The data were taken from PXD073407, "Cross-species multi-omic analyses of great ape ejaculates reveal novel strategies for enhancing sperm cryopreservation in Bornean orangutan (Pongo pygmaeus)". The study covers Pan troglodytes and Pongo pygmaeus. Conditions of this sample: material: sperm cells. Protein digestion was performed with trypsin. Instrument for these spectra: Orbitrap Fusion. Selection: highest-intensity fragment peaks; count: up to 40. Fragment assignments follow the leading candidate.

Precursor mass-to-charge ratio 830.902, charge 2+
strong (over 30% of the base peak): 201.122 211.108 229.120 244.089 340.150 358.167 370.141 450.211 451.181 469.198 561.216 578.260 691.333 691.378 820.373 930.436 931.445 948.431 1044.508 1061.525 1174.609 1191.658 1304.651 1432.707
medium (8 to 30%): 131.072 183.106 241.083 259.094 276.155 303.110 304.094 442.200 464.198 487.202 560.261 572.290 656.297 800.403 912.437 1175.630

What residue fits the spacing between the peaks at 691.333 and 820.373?
It works out to 129.040, which fits glutamate (E) (residue mass 129.043).

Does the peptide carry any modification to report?
Yep: propionamide on C11.

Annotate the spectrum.
1061.53 y8+, 948.43 y7+, 578.26 y4+, 340.15 b3-H2O+, 229.12 b2+, 201.12 a2+, 450.21 y3+, 469.20 b4-H2O+, 930.44 y7-H2O+, 1174.61 y9+, 1044.51 y8-NH3+, 358.17 b3+, 820.37 y6+, 211.11 b2-H2O+, 691.33 y5+, 1432.71 y11+, 487.20 b4+, 276.16 y2+, 303.11 QC(+71.04) internal, 304.09 C(+71.04)E internal

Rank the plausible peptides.
1) EVEELLQEIQC(+71.04)EK | 90%

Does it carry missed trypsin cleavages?
Missed cleavages: none.

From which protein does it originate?
Outer dense fiber protein 2 (ODF2, A0A6D2W3W4, Pan troglodytes), residues 317 to 329; it is shared, with other genes numbering 10.